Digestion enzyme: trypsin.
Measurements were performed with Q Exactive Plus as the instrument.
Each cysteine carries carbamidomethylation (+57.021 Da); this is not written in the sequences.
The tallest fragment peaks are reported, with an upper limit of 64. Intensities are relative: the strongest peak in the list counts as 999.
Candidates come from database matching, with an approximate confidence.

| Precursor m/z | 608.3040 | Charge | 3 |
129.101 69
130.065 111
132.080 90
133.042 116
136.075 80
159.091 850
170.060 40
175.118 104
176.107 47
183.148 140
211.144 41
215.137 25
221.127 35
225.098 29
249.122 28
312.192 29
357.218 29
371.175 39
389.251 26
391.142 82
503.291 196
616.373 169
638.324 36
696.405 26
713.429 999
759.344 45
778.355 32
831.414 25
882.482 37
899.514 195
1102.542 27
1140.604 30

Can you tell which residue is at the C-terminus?
R, that is, arginine.

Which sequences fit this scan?
FTCPLTGM[Oxidation]WPINTLR, probability 0.99

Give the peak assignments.
- 175.118: y_1
- 389.251: y_3
- 503.291: y_4
- 616.373: y_5
- 713.429: y_6
- 357.218: y_6++
- 899.514: y_7
- 249.122: b_2
- 696.405: y_6-NH3
- 882.482: y_7-NH3
- 391.142: b_3-H2O
- 759.344: b_7-H2O
- 221.127: a_2
- 183.148: internal PL-CO
- 211.144: internal PL
- 215.137: internal LT
- 312.192: internal PLT
- 371.175: internal CPL
- 133.042: imm(C(cam))
- 159.091: imm(W)

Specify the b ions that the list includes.
b2.